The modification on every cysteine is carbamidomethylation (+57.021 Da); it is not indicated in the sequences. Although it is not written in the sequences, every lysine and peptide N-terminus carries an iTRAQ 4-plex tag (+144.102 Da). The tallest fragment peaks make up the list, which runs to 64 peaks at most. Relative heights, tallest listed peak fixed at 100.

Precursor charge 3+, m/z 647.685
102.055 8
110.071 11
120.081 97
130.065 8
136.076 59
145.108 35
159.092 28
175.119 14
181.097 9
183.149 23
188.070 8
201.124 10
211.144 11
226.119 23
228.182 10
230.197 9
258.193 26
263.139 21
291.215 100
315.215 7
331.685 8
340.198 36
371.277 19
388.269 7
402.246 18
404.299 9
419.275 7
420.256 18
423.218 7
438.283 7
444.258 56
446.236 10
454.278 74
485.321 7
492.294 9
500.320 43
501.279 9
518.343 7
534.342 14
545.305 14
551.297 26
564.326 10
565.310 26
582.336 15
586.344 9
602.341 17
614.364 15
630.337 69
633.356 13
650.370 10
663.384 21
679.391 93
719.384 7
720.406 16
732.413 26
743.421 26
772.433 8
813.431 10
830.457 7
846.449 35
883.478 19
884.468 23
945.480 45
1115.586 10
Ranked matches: {"VAEWISDLGFPQYK": "99%"}
PTMs: only the fixed ones; Molecular formula: C87[13C]6H137N19[15N]2O24; Theoretical neutral mass: 1940.0287 Da; Source protein: Sterile alpha motif domain-containing protein 15 (Samd15, F6XZJ7); Species: Mus musculus; Neutral mass: 1940.033 Da; Residues the ladder does not order: V1-A2
Fragment matches: immonium E = 102.055; immonium F = 120.081; immonium Y = 136.076; cleaved tag = 145.108; immonium W = 159.092; internal IS = 201.124; internal PQ = 226.119; y(1) = 291.215; b(2) = 315.215; y(4)-NH3(2+) = 331.685; y(4)(2+) = 340.198; b(3) = 444.258; y(2) = 454.278; y(3)-H2O = 564.326; y(3)-NH3 = 565.310; y(3) = 582.336; a(4) = 602.341; b(4) = 630.337; y(4) = 679.391; b(5) = 743.421; b(6) = 830.457; y(6) = 883.478; b(7) = 945.480; b(9) = 1115.586

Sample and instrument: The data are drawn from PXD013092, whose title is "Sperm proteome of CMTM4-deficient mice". Origin (species): Mus musculus. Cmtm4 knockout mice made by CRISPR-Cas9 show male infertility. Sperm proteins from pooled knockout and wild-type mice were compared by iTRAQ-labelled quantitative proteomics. Sample details: material: sperm; itraq mix: Cmtm4 knockout and wild type. Protein digestion was performed with trypsin. The measurements were made on Q Exactive.